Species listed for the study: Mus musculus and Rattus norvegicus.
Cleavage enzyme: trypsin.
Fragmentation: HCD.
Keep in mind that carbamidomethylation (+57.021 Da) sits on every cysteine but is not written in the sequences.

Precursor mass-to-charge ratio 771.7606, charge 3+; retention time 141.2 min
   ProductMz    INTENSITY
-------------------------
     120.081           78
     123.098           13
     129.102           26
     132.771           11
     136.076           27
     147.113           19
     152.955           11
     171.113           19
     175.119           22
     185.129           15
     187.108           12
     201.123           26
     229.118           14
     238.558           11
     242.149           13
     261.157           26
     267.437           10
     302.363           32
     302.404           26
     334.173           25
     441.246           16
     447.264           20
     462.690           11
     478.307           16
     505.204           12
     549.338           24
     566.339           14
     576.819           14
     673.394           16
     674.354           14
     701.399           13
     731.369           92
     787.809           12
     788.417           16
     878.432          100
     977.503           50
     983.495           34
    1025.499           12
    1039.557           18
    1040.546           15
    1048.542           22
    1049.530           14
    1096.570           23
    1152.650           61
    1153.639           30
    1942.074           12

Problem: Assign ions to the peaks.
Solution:
y1: 147.113
y2: 261.157
y6: 674.354
y7: 731.369
y8: 878.432
y9: 977.503
y10: 1048.542
b2: 171.113
b3: 242.149
b6: 441.246
b8: 701.399
b12: 1039.557
b13: 1152.650
y1-18: 129.102
a8: 673.394
int(LA): 185.129
int(LS): 201.123
int(DL): 229.118
int(PPGLL): 478.307
int(PPGLLA): 549.338
Imm-F: 120.081
b12 13C: 1040.546
y10 13C: 1049.530
b13 13C: 1153.639

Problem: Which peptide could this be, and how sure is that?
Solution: IGAAGAFLSPPGLLAVFGGQDLNK [99%]

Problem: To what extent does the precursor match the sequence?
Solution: From the calculated m/z, 771.7582, an error of +3.1 ppm follows.

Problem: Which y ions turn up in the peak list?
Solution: y1, y2, y6, y7, y8, y9 and y10.

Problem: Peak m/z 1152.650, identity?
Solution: That's b13 at m/z 1152.650, in other words the first 13 residues (IGAAGAFLSPPGL), charge 1+.

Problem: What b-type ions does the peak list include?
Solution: b2, b3, b6, b8, b12 and b13.